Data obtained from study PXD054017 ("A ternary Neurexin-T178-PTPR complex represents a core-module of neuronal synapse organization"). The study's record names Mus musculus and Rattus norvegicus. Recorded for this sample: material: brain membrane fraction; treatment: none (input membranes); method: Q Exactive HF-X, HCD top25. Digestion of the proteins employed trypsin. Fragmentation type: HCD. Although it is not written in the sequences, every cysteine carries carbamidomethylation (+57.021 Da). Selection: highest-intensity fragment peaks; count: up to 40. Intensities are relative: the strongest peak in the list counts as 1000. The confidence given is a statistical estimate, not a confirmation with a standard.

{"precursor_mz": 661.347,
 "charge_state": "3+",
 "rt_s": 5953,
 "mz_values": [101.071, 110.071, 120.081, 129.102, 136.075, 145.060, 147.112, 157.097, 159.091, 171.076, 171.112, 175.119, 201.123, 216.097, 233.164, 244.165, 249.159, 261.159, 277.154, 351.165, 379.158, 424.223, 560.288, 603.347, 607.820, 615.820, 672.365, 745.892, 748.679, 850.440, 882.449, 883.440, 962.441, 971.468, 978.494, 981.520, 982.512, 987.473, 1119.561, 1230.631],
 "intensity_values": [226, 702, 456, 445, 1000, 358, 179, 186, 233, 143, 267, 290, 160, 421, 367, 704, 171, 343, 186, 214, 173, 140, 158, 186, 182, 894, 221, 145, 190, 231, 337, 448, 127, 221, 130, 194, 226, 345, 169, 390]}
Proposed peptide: SGAYLFLPDSEAKPYVPK
Confidence: 0.99
Calculated monoisotopic mass: 1981.0197 Da | Share of listed intensity explained: 58% | Protein match: Alpha-mannosidase 2x (Man2a2, Q8BRK9) | Taxon: Mus musculus
Identified fragments: 120.081 (Imm-F) | 129.102 (y1-H2O) | 136.075 (Imm-Y) | 145.060 (b2) | 147.112 (y1) | 216.097 (b3) | 233.164 (int. LF-CO) | 244.165 (y2) | 249.159 (int. YL-CO) | 261.159 (int. LF) | 277.154 (int. YL) | 351.165 (a4) | 379.158 (b4) | 424.223 (int. YLF) | 603.347 (y5) | 615.820 (y11²⁺) | 672.365 (y12²⁺) | 745.892 (y13²⁺) | 1230.631 (y11)